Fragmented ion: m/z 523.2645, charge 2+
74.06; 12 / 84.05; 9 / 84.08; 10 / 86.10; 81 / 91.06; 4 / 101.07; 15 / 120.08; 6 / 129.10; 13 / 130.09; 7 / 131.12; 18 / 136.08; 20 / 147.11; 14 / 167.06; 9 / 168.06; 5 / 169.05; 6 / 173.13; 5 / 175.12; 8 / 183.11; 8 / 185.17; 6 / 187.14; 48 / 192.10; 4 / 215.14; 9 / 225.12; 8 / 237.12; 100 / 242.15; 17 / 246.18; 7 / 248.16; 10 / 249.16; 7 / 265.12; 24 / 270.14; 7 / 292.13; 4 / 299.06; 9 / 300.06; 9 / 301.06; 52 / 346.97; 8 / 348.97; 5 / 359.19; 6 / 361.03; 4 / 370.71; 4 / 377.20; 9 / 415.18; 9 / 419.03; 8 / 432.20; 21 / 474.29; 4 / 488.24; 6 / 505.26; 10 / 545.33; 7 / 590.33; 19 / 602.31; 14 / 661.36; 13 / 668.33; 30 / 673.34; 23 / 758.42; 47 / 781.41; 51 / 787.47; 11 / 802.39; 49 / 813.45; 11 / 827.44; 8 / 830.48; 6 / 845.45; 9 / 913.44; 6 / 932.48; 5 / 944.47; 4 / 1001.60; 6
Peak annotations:
y1 147.11
y2 248.16
y3 377.20
y4 505.26
y5 668.33
y6 781.41
y7 944.47
b2 265.12
y1-H2O 129.10
y1-NH3 130.09
y3-H2O 359.19
y4-NH3 488.24
a1 74.06
a2 237.12
E-H2O immonium 84.05
K-NH3 immonium 84.08
L/I immonium 86.10
Q immonium 101.07
Y immonium 136.08
First choice: TYLYQETK (0.99)
PTMs: none | Calculated mass: 1044.5128 Da | Precursor mass error: +1.6 ppm | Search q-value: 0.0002

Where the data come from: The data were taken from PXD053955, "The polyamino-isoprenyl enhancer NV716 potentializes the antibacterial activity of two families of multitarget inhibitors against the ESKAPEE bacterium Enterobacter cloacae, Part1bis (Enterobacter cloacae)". The sample comes from Enterobacter cloacae. Recorded for this sample: strain: ATCC 23355; material: cell lysate; extract: streptavidin enrichment of click-labelled proteins. The peptides come from proteins digested with trypsin. Spectrometer: Q Exactive Plus. The peak lists were processed by MaxQuant, which moves fragments of known charge to their 1+ m/z.